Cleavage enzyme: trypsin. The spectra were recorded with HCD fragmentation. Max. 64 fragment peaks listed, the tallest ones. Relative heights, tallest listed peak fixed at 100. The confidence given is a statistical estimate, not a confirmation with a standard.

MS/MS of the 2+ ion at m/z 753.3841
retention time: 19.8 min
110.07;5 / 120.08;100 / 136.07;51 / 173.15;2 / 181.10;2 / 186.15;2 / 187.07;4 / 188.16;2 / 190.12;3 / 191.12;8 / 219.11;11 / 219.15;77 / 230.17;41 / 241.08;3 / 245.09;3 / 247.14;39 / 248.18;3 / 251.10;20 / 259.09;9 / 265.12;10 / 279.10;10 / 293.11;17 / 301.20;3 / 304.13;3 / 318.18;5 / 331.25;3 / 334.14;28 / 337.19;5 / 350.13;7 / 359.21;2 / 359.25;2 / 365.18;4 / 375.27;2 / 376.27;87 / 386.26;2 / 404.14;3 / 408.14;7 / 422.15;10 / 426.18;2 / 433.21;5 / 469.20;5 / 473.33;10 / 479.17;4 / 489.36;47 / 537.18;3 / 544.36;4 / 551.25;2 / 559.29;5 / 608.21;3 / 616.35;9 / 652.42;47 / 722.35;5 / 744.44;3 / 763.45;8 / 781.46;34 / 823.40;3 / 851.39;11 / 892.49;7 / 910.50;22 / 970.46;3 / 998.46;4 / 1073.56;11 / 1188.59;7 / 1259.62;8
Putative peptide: VFADYEEYIK(+229.16) (0.99)
Mods: a TMT 6/10/11-plex tag on K10
Theoretical neutral mass: 1504.7653 Da
Error: -7.7 ppm
Matched intensity: 87%
Backbone bonds with an ion: 8 of 9
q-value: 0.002
Precursor neutral mass: 1504.754 Da
Residues the ladder does not order: V1-F2
Fragment ions: {"120.08": "imm F", "136.07": "imm Y", "187.07": "internal-AD", "191.12": "internal-FA-CO", "219.11": "internal-FA", "219.15": "a2", "230.17": "cleaved tag", "241.08": "internal-EE-H2O", "247.14": "b2", "251.10": "internal-DY-CO", "259.09": "internal-EE", "265.12": "internal-YE-CO", "279.10": "internal-DY", "293.11": "internal-YE", "318.18": "b3", "334.14": "internal-FAD", "350.13": "internal-ADY", "359.25": "y1-NH3", "376.27": "y1", "404.14": "internal-YEE-H2O", "408.14": "internal-DYE", "422.15": "internal-YEE", "433.21": "b4", "479.17": "internal-ADYE", "489.36": "y2", "537.18": "internal-DYEE", "652.42": "y3", "763.45": "y4-H2O", "781.46": "y4", "892.49": "y5-H2O", "910.50": "y5", "1073.56": "y6", "1188.59": "y7", "1259.62": "y8"}